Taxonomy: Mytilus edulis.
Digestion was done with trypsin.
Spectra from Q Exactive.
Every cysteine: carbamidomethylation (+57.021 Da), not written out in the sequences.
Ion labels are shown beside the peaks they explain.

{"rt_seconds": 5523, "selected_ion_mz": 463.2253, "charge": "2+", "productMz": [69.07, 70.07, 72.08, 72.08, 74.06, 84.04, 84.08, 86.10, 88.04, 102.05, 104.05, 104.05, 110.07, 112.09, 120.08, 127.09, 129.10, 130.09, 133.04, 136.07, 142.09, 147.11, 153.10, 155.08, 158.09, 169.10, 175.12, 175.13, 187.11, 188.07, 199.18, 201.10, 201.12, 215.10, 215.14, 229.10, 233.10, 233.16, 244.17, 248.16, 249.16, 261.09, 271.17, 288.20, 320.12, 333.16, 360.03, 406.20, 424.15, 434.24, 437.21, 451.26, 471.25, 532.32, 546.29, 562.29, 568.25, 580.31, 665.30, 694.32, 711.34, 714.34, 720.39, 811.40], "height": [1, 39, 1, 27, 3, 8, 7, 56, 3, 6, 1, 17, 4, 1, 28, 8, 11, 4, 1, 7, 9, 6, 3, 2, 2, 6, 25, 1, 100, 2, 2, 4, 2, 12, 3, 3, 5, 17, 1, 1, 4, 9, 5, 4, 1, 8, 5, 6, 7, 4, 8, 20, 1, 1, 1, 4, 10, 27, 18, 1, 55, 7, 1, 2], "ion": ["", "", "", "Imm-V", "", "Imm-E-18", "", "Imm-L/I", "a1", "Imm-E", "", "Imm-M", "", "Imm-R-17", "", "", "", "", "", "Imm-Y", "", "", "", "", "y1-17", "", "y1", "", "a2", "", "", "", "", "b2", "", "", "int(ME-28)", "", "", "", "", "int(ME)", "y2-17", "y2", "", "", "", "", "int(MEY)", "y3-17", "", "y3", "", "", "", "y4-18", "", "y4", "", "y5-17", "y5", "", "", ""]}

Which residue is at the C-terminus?
Arginine, i.e. R.

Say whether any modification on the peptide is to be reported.
No, none.

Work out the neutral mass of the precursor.
With 1.00728 as the proton mass, (m/z − 1.00728) × 2 = 924.436 Da.

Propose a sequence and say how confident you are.
DVMEYLR
ID confidence: near certain

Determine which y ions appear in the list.
y1, y2, y3, y4 and y5.

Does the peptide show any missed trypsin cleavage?
No.